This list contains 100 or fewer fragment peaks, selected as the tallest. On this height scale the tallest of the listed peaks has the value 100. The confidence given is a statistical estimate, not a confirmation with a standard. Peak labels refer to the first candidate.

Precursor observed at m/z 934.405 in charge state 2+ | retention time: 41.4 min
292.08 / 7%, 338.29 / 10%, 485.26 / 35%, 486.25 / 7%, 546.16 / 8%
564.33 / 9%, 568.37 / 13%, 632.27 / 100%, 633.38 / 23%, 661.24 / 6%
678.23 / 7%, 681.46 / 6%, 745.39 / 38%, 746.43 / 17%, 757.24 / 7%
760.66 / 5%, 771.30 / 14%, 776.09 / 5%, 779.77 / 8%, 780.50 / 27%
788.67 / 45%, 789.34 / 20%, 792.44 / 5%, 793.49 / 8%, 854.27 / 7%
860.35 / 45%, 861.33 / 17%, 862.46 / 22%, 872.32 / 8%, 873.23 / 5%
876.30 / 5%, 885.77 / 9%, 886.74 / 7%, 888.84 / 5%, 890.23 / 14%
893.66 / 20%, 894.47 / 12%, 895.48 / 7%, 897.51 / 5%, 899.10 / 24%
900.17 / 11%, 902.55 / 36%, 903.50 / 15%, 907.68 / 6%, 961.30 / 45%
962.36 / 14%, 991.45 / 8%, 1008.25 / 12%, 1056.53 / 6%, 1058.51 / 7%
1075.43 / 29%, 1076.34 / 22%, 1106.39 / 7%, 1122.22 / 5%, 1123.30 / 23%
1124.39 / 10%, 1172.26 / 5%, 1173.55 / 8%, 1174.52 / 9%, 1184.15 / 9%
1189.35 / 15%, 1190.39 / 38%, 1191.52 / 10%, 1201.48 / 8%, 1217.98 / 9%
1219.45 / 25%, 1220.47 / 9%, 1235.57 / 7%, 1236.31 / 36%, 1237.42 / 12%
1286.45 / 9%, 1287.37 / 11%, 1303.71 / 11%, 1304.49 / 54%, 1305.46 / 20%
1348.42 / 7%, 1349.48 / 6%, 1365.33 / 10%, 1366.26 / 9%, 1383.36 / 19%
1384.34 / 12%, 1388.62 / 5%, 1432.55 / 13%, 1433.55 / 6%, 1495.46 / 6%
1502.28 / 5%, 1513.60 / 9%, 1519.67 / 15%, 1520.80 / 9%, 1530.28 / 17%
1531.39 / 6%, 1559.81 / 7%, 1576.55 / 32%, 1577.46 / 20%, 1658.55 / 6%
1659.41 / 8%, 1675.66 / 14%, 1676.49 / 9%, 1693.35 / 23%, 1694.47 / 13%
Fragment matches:
  338.29 y(2) +YR
  485.26 y(3) +F
  632.27 y(4) +M[Oxidation]
  745.39 y(5) +L
  860.35 y(6) +D
  1519.67 y(11)
  1008.25 b(8)
  1123.30 b(9) +D
  1236.31 b(10) +L
  1383.36 b(11) +M[Oxidation]
  991.45 b(8)-NH3
  1106.39 b(9)-NH3
  1219.45 b(10)-NH3
  1365.33 b(11)-H2O
  1513.60 b(12)-NH3
  1675.66 b(13)-H2O
  486.25 y(3)+i
  633.38 y(4)+i
  746.43 y(5)+i
  861.33 y(6)+i
  1124.39 b(9)+i
  1220.47 b(10)-NH3+i
  1237.42 b(10)+i
  1366.26 b(11)-H2O+i
  1384.34 b(11)+i
  1520.80 y(11)+i
  1676.49 b(13)-H2O+i
Ranked matches: {"SFNDEWTQDLM[Oxidation]FYR": 0.40, "SFNDEWTQLDM[Oxidation]FYR": 0.35}
Precursor neutral mass: 1866.795 Da

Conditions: The material is from Mus musculus. Experimental condition: material: heart ventricle lysate. The protease here was trypsin. Data were collected with CID fragmentation on LTQ Orbitrap Discovery. Low-resolution MS/MS; allow 0.5 m/z on fragment masses.